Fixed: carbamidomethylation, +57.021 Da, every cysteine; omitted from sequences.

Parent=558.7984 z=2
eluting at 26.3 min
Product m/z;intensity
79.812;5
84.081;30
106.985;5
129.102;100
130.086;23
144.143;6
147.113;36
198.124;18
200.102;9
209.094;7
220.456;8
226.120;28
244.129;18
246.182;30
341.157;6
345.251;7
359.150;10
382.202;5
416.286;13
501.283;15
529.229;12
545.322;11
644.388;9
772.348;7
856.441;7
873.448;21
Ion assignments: 147.113 is y1 +K, 246.182 is y2 +V, 345.251 is y3 +V, 416.286 is y4 +A, 545.322 is y5 +E, 644.388 is y6 +V, 501.283 is y9^2 +KDN, 244.129 is b2 +N[+0.9840]K, 359.150 is b3 +D, 772.348 is b7, 129.102 is y1-18, 130.086 is y1-17, 856.441 is y8-17, 226.120 is b2-18, 84.081 is imm K-17
Possible sequences:
* N[+0.9840]KDNVEAVVK (confidence 99%)
Elemental formula: C47H81N13O18; Calculated mass: 1115.5823 Da; Mass error: -0.0 ppm; Explained intensity: 77%; Protein match: Large ribosomal subunit protein uL2 (rplB, Q97SV2); Order not shown by the fragments: none

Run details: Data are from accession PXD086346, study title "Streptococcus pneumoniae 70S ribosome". Species sampled: Streptococcus pneumoniae TIGR4. Recorded for this sample: strain: TIGR4; material: purified 70S ribosome; genotype: wild type; extract: in-gel trypsin digest, three gel slices. The digesting enzyme was trypsin. Run on Q Exactive HF.